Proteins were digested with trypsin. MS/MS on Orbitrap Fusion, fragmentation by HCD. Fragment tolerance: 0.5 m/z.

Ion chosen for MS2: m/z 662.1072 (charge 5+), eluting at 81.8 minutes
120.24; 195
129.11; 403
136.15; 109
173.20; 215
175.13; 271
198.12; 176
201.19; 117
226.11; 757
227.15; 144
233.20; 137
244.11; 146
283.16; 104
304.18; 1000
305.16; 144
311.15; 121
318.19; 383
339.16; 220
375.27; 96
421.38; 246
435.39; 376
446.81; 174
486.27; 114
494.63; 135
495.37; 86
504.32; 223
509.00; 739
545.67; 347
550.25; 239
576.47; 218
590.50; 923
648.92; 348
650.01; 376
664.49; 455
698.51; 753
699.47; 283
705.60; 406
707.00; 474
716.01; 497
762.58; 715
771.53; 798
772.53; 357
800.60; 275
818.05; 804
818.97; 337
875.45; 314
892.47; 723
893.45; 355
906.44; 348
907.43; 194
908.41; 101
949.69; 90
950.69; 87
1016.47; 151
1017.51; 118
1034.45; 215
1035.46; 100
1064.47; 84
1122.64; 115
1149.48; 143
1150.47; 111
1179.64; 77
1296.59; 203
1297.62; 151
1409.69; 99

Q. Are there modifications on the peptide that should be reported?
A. No, none to report.

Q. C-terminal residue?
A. It is arginine (R).

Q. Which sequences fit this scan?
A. FNRDQAHFYFSQMPQIFDKLQDMDER
Estimated confidence: 99%

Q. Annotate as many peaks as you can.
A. 175.13 is y1 +R; 304.18 is y2 +E; 550.25 is y4 +MD; 906.44 is y7 +LQD; 1034.45 is y8 +K; 1149.48 is y9 +D; 1296.59 is y10 +F; 648.92 is y10(2+); 1409.69 is y11 +I; 705.60 is y11(2+); 818.05 is y13(2+) +PQ; 545.67 is y13(3+); 1064.47 is y17(2+); 435.39 is b7(2+); 1016.47 is b8 +F; 509.00 is b8(2+); 1179.64 is b9 +Y; 590.50 is b9(2+); 771.53 is b12(2+) +FSQ; 949.69 is b15(2+) +MPQ; 244.11 is b2-18; 136.15 is imm. Y; 907.43 is y7+i; 1017.51 is b8+i; 1035.46 is y8+i; 1150.47 is y9+i; 1297.62 is y10+i

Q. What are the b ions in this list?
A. b7, b8, b9, b12 and b15.